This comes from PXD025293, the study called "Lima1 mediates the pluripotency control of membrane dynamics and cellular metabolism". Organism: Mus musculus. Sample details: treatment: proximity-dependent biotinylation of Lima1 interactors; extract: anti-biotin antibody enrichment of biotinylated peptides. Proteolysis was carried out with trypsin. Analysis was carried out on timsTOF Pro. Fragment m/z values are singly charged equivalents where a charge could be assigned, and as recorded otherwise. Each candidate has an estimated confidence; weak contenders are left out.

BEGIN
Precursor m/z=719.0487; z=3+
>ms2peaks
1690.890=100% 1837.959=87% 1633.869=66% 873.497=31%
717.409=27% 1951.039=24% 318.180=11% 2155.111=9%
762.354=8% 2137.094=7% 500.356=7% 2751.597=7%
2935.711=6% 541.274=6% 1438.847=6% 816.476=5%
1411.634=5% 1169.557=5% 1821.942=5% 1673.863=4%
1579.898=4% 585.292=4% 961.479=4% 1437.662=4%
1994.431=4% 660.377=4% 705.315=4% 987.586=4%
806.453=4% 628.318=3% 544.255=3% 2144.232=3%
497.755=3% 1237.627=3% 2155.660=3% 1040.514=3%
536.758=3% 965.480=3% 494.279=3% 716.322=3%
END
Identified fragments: -
Potential peptides: not identified
Observed mass: 2154.124 Da